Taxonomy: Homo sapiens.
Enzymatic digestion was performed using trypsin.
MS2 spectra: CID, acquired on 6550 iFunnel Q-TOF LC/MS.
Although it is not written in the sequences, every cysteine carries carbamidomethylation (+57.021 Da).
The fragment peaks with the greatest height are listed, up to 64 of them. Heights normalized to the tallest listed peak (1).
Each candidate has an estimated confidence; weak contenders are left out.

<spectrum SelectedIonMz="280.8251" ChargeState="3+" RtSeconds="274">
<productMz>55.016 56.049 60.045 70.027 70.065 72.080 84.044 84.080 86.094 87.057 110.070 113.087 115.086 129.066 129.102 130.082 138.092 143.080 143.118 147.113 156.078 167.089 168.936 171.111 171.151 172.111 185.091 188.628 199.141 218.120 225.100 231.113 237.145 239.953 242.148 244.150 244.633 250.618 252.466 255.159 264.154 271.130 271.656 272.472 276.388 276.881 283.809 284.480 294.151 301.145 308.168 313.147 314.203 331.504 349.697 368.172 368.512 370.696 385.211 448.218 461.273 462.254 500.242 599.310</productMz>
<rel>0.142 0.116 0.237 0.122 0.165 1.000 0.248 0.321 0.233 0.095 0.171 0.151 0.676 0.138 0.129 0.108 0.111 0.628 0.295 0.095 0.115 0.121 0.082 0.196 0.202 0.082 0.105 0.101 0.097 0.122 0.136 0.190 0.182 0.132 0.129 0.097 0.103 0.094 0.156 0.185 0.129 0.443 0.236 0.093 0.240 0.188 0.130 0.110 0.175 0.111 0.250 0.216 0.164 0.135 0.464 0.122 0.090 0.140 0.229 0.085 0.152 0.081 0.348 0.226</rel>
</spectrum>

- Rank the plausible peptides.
    AAVVESHK (99%)

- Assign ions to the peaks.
  60.045  imm(S)
72.080  imm(V)
84.044  imm(E-H2O)
84.080  imm(K-NH3)
110.070  imm(H)
115.086  a2
129.102  y1-H2O
143.080  b2
147.113  y1
242.148  b3
349.697  y6++
385.211  y7++
500.242  y4
599.310  y5

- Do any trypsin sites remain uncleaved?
  Zero missed sites.